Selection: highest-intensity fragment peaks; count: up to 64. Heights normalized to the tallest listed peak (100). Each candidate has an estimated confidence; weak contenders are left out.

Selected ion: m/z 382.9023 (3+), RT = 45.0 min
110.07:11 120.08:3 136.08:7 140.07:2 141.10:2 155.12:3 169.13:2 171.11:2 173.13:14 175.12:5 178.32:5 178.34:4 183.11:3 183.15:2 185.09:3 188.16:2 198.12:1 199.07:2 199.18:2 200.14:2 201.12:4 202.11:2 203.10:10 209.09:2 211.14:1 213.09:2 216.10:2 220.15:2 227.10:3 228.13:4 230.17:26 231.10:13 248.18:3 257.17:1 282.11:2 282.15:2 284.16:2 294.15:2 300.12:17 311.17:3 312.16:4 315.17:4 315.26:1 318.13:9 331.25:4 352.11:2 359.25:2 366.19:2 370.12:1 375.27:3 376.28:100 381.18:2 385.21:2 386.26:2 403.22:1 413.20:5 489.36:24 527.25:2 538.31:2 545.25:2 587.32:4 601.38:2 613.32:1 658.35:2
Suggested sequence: NTIVETLK[TMT6plex]
Confidence: speculative, 30%
Peaks accounted for: b2-NH3 (199.07); b2 (216.10); whole tag (230.17); b3-H2O (311.17); b3-NH3 (312.16); y1-NH3 (359.25); y1 (376.28); y2 (489.36); b6 (658.35)

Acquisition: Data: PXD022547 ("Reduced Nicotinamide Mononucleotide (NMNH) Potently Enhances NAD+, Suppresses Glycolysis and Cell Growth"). Organism: Homo sapiens. Sample details: material: cultured cells. Protease for the digest: trypsin. Fragmentation: HCD; instrument: Orbitrap Fusion Lumos.